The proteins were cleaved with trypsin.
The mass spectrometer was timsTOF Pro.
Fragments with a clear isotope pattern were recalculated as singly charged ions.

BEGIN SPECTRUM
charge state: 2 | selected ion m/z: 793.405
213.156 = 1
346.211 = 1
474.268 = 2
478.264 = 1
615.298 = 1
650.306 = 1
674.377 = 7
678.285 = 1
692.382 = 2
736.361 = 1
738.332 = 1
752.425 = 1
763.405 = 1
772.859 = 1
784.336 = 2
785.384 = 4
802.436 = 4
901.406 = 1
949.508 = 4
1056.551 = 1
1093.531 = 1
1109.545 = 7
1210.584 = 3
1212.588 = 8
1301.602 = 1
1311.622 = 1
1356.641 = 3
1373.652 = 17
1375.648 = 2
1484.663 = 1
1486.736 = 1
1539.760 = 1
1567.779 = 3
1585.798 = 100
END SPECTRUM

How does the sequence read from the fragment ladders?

The precursor's neutral mass is 1584.795 Da, given m/z 793.405 and charge 2+.

The y-ion series, read from the C-terminus, with a start of 19.018 (water plus a proton):
y ion 346.211: +327.193 = an unread stretch
y ion 474.268: +128.057 = Q
y ion 674.377: +200.109 = a gap that fits L/I + S, or T + V (order open)
y ion 802.436: +128.059 = Q
y ion 949.508: +147.072 = F
y ion 1109.545: +160.037 = C(+57.02)
y ion 1210.584: +101.039 = T
y ion 1373.652: +163.068 = Y
y ion 1486.736: +113.084 = L/I
From the last y ion up to MH+: 99.07 = V

Reading the b ions from the N-terminus, with a proton (1.007) as the start:
b2 213.156: +212.149 = a gap that fits L/I + V (order open)
b ion 1311.622: +1098.466 = an unread stretch
Step from the final b ion to the whole peptide (MH+ - H2O): 256.17 = a gap that fits K + K, or K + Q (order open)

Across the two ladders, b 1311.622 to the complement of y 346.211: 71.02 = A

These steps get as far as VLYTC(cam)FQ[gap 200.109]QA[gap 256.17], leaving the gaps open. Any L could be I.

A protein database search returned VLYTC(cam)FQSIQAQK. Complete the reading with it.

200.109 Da is SI, whose residues add up to 200.116.
256.17 Da is QK, whose residues add up to 256.154.
The whole peptide comes to 1584.797 Da, against 1584.795 measured.

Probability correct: 0.99
Explained peaks: 346.211 is y3+, 474.268 is y4+, 674.377 is y6+, 802.436 is y7+, 949.508 is y8+, 1109.545 is y9+, 1210.584 is y10+, 1373.652 is y11+, 1486.736 is y12+, 213.156 is b2+, 1311.622 is b11+, 1356.641 is y11-NH3+, 1585.798 is parent+